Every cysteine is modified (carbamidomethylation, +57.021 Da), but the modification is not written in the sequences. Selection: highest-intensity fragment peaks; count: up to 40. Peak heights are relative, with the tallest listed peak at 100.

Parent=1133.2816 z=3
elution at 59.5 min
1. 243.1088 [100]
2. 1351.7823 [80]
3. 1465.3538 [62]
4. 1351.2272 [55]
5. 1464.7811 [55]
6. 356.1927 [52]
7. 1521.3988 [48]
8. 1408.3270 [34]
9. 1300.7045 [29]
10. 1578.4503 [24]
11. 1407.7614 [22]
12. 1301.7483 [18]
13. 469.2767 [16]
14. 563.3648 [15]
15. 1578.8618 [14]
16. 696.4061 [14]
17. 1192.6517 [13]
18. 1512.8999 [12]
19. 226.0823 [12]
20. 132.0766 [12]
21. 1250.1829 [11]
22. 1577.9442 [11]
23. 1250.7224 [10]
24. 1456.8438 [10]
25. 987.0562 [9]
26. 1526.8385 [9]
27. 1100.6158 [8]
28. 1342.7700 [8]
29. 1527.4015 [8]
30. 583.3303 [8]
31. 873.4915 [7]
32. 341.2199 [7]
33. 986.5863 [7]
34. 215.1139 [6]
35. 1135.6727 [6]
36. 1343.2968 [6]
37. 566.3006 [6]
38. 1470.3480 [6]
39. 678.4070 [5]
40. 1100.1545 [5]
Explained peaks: 215.1139 = a2, 226.0823 = b2-NH3, 243.1088 = b2, 341.2199 = internal-ILN, 356.1927 = b3, 469.2767 = b4, 563.3648 = y4, 566.3006 = b5-NH3, 583.3303 = b5, 696.4061 = b6, 1192.6517 = y21^2, 1250.1829 = y22^2, 1300.7045 = y23^2, 1351.2272 = y24^2, 1407.7614 = y25^2, 1464.7811 = y26^2
First choice: NQILNLTTDNANILLQIDNARLAADDFRLK via the M+1 peak (confidence 90%)
PTMs: none; Chemical formula: C147H246N44O48; Calculated monoisotopic mass: 3395.8161 Da; Backbone bonds with an ion: 9 of 29; From protein: Keratin, type I cytoskeletal 10 (KRT10, P13645); Position in protein: 208-237; Neutral mass: 3396.823 Da (M+1 peak); Order not fixed by the main ion series: N1-Q2, N10-D26, F27-K30

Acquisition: The material is from Homo sapiens. Proteolytic enzyme: trypsin. Fragmented using HCD.